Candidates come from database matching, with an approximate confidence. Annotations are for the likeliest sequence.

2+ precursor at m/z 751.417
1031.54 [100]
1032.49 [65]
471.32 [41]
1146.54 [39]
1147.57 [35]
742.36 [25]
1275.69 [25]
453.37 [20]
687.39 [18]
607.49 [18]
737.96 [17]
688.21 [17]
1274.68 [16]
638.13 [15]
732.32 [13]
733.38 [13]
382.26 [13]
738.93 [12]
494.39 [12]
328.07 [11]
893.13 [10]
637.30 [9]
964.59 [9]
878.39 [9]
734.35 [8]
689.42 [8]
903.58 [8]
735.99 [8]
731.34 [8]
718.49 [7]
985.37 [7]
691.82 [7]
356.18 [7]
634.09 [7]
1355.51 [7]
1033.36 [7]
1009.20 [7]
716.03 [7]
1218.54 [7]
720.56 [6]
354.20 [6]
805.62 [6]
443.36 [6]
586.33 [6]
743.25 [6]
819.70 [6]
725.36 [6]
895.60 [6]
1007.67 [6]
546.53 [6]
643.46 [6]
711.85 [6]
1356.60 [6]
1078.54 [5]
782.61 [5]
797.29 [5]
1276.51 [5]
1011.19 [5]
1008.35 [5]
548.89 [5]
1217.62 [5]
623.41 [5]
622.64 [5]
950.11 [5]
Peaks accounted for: 328.07 (a5), 356.18 (b5), 443.36 (a6), 453.37 (b6-H2O), 471.32 (b6), 494.39 (y4), 607.49 (y5), 638.13 (y12 2+), 687.39 (y13 2+), 716.03 (y14 2+), 720.56 (y6), 742.36 (prec-H2O 2+), 819.70 (y7), 895.60 (b10), 1031.54 (y9), 1032.49 (y9 M+1), 1146.54 (y10), 1147.57 (y10 M+1), 1217.62 (y11), 1274.68 (y12)
Proposed peptides:
  AGVGADPDVILSFIK (confidence 0.99)
PTMs: none; Share of listed intensity explained: 56%; Cleavages seen: 10 of 14; From protein: GPI-anchored cell wall beta-1,3-endoglucanase (LEL_03871, A0A168JG12); Precursor neutral mass: 1500.819 Da

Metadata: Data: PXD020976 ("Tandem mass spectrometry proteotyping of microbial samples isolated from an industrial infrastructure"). The peptides come from proteins digested with trypsin. Instrument of acquisition: LTQ Orbitrap. Fragment tolerance: 0.5 m/z.